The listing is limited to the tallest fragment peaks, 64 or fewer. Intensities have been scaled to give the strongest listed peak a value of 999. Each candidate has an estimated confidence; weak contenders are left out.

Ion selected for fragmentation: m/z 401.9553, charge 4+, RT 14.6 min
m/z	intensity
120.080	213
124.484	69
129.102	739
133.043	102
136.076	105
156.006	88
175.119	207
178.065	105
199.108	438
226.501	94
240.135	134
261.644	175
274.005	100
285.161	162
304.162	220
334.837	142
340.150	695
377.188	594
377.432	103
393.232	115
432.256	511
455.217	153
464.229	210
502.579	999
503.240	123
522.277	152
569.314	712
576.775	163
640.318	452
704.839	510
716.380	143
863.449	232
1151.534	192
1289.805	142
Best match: VPEKC[+57.0215]QFFHKER [0.99]
Elemental formula: C72H109N21O19S; Share of listed intensity explained: 56%; Bonds covered: 10 of 11; Order not fixed by the main ion series: C5-Q6
Peaks accounted for:
175.119,y1
304.162,y2
432.256,y3
569.314,y4
285.161,y4^2+
716.380,y5
863.449,y6
1151.534,y8
640.318,y9^2+
704.839,y10^2+
502.579,y11^3+
377.188,y11^4+
120.080,F immonium
133.043,C(cam) immonium

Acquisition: Organism: Homo sapiens. The sample: material: urine; method: MStern blot, Q Exactive, 75 min gradient, DDA. The method of fragmentation was HCD.